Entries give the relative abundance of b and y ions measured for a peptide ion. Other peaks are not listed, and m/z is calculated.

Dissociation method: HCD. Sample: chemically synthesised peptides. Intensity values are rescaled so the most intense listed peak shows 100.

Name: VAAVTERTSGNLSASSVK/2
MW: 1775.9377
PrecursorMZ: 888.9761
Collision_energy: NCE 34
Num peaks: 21
147.113 100 y1
171.113 66 b2
242.150 83 b3
246.181 60 y2
333.213 53 y3
420.245 53 y4
491.282 31 y5
543.781 41 b11++
578.314 34 y6
600.323 21 b12++
603.826 21 y12++
727.410 19 b7
803.923 12 y16++
915.489 20 b9
1086.554 81 b11
1199.638 46 b12
1286.670 50 b13
1357.707 41 b14
1444.739 40 b15
1531.771 45 b16
1630.839 18 b17

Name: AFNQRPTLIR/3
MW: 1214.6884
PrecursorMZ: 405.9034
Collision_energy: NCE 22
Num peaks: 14
175.119 1 y1
219.113 7 b2
288.203 1 y2
300.197 1 y5++
309.161 1 b5++
333.156 1 b3
378.248 2 y6++
401.287 1 y3
442.277 9 y7++
499.299 100 y8++
502.335 1 y4
572.833 18 y9++
599.388 3 y5
617.315 1 b5

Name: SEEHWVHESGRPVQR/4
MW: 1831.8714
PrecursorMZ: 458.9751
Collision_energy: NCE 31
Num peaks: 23
175.119 24 y1
217.082 35 b2
250.153 4 y4++
303.178 7 y2
346.124 2 b3
355.856 42 y9+++
356.714 4 y6++
388.879 10 y10+++
400.230 52 y7++
450.906 16 y11+++
453.199 19 b7++
464.752 100 y8++
483.183 10 b4
496.592 70 y12+++
499.299 21 y4
517.720 3 b8++
533.281 90 y9++
539.606 38 y13+++
582.620 16 y14+++
582.815 58 y10++
669.263 10 b5
675.855 77 y11++
768.331 9 b6

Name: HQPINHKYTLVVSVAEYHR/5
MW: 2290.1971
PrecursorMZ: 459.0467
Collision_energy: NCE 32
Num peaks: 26
156.593 1 y2++
175.119 19 y1
238.124 6 y3++
266.125 53 b2
302.646 1 y4++
312.178 9 y2
338.164 19 y5++
363.178 1 b3
364.185 1 b6++
387.698 12 y6++
428.233 4 b7++
431.214 29 y7++
475.241 35 y3
476.262 10 b4
480.749 12 y8++
509.764 5 b8++
530.283 2 y9++
560.288 7 b9++
604.284 29 y4
616.830 15 b10++
666.365 7 b11++
675.321 100 y5
727.363 7 b6
774.389 15 y6
855.458 2 b7
861.421 30 y7

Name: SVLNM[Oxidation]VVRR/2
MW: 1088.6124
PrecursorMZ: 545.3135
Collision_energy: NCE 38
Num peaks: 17
175.119 100 y1
187.108 93 b2
265.182 3 y4++
300.192 18 b3
331.220 6 y2
338.700 2 y5++
395.721 5 y6++
414.235 5 b4
430.288 11 y3
452.263 11 y7++
501.797 2 y8++
529.357 13 y4
561.270 2 b5
676.392 3 y5
790.435 5 y6
903.519 3 y7
915.508 4 b8

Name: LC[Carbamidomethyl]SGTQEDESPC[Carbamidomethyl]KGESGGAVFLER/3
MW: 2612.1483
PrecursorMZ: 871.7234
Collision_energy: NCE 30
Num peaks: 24
175.119 39 y1
274.122 50 b2
361.154 8 b3
417.246 10 y3
564.314 18 y4
625.330 14 y12++
705.346 7 y13++
753.872 45 y14++
791.441 9 y7
797.388 31 y15++
848.462 26 y8
861.909 19 y16++
919.423 20 y17++
935.495 43 y9
983.944 30 y18++
1047.974 14 y19++
1064.537 10 y10
1098.497 16 y20++
1121.559 55 y11
1127.008 35 y21++
1170.524 100 y22++
1249.654 11 y12
1250.539 12 y23++
1506.737 18 y14

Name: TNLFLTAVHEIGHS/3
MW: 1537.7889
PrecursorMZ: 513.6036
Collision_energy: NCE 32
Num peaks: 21
106.050 2 y1
216.098 100 b2
243.109 9 y2
300.130 10 y3
329.182 16 b3
340.162 17 y6++
389.696 10 y7++
413.214 17 y4
425.214 15 y8++
475.738 42 y9++
532.280 52 y10++
542.257 12 y5
605.814 31 y11++
662.356 13 y12++
679.316 35 y6
719.378 1 y13++
778.384 15 y7
849.421 18 y8
950.469 27 y9
1063.553 10 y10
1210.621 1 y11

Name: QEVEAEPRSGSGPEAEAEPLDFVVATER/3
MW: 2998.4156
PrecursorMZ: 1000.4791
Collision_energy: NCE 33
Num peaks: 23
175.119 21 y1
258.108 38 b2
304.162 4 y2
357.177 16 b3
405.209 9 y3
476.246 21 y4
486.219 6 b4
557.257 4 b5
573.811 17 y10++
575.315 24 y5
674.383 17 y6
727.331 4 b14++
821.452 42 y7
936.479 37 y8
939.453 7 b8
1049.563 9 y9
1146.615 100 y10
1157.569 17 y22++
1163.527 6 b22++
1257.609 10 y24++
1275.658 20 y11
1346.695 16 y12
1371.664 9 y26++

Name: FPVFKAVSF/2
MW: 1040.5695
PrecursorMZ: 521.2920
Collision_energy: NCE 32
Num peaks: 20
166.086 35 y1
245.128 22 b2
253.118 37 y2
344.197 11 b3
345.702 1 b6++
352.187 1 y3
395.237 1 b7++
399.231 1 y7++
423.224 1 y4
438.753 6 b8++
447.758 100 y8++
491.265 3 b4
551.319 12 y5
619.360 2 b5
690.397 6 b6
698.387 47 y6
789.466 6 b7
797.456 25 y7
876.498 3 b8
894.508 9 y8